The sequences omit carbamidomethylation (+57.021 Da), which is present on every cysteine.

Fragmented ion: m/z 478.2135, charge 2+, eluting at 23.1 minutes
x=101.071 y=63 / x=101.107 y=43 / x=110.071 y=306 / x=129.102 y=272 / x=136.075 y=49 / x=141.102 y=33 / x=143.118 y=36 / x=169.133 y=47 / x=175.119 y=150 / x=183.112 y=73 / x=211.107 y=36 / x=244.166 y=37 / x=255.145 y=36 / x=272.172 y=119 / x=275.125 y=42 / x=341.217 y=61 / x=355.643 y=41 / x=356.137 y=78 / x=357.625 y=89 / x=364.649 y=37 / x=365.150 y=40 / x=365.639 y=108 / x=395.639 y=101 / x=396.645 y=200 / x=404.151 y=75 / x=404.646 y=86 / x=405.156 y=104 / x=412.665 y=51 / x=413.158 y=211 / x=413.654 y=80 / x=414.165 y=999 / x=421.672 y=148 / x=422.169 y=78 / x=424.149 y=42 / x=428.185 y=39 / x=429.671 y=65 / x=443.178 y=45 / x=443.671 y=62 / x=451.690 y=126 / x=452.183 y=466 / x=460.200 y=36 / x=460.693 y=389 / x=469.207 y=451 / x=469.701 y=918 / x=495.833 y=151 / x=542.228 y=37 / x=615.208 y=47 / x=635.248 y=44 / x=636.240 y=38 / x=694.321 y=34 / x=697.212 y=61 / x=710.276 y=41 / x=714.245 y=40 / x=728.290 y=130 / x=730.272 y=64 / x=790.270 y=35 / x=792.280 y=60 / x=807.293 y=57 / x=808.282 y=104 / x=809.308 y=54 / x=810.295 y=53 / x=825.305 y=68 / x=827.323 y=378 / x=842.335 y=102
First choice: LNGEYPPK plus a calcium ion in place of two protons (+37.947 Da), site not determined - fairly confident, 90%
Species: Arabidopsis thaliana; Observed mass: 954.412 Da
Annotation: 101.11 K immonium; 129.10 y1-H2O; 136.08 Y immonium; 211.11 b2-NH3; 244.17 y2; 341.22 y3; 355.64 y6-H2O²⁺; 356.14 y6-NH3²⁺; 364.65 y6²⁺; 412.67 y7-H2O²⁺; 413.16 y7-NH3²⁺; 421.67 y7²⁺; 469.21 precursor-H2O²⁺; 469.70 precursor-NH3²⁺; 615.21 b5; 710.28 y6-H2O; 728.29 y6; 792.28 b7-NH3; 809.31 b7; 825.31 y7-NH3; 842.34 y7

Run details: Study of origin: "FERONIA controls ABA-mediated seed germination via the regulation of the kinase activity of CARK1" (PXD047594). The sample was prepared from Arabidopsis thaliana. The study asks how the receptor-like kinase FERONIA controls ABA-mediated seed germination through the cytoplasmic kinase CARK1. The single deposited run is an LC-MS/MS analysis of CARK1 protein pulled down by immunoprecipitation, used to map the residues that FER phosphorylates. Sample conditions: material: immunoprecipitated protein; extract: immunoprecipitation, tryptic digest. The digestion used trypsin. Instrument used: Q Exactive HF. Fragmentation used: HCD.